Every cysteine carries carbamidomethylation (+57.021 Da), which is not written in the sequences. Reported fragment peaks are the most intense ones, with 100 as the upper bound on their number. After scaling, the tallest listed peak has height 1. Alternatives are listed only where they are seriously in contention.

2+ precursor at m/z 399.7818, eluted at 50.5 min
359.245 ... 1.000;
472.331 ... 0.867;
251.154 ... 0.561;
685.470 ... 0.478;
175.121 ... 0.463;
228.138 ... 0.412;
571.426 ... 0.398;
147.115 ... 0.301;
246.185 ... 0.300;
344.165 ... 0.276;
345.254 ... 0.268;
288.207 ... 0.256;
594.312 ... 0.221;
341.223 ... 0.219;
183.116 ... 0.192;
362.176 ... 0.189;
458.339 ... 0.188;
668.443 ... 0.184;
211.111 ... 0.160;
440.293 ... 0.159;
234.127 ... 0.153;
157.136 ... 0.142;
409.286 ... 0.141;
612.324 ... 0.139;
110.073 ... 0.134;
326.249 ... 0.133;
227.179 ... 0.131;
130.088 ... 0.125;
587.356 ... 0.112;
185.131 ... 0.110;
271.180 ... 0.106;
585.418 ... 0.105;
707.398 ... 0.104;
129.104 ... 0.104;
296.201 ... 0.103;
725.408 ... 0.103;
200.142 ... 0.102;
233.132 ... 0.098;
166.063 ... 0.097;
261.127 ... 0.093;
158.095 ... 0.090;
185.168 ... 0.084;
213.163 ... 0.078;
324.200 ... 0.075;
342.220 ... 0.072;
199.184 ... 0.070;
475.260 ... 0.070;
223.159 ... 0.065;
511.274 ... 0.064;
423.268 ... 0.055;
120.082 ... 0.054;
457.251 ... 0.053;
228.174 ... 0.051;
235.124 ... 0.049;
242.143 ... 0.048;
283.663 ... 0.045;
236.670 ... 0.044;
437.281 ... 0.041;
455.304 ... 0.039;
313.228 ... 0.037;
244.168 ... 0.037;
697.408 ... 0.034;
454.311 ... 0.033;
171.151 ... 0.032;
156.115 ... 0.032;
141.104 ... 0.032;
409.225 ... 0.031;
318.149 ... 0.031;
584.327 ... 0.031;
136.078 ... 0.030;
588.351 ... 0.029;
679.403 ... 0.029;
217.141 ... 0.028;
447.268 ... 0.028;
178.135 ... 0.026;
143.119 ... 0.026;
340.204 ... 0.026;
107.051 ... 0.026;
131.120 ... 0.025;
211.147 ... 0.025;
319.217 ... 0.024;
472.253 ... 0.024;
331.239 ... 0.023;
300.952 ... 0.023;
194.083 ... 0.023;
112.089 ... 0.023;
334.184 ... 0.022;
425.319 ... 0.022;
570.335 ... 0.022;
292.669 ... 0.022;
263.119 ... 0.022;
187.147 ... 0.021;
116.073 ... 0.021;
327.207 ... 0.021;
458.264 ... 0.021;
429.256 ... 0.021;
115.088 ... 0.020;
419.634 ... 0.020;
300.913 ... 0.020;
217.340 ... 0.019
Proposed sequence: LNLLVVK 0.99
PTMs: none | Elemental formula: C38H71N9O9 | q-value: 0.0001 | Measured neutral mass: 797.549 Da | Order not fixed by the main ion series: none
Fragment assignments: y1-H2O+ 129.104 | y1-NH3+ 130.088 | y1+ 147.115 | a2+ 200.142 | b2-NH3+ 211.111 | b2+ 228.138 | y2-H2O+ 228.174 | y2+ 246.185 | a3+ 313.228 | b3-NH3+ 324.200 | LLV internal 326.249 | b3+ 341.223 | y3+ 345.254 | LLVV internal 425.319 | b4-NH3+ 437.281 | NLLV internal 440.293 | b4+ 454.311 | y4+ 458.339 | y5+ 571.426 | y6-NH3+ 668.443 | y6+ 685.470

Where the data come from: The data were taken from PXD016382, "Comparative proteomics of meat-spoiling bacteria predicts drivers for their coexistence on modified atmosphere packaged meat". Experimental condition: material: bacterial cells; medium: meat simulation medium; time: exponential growth phase. The peptides come from proteins digested with trypsin. MS instrument: Q Exactive HF-X | fragmentation: HCD.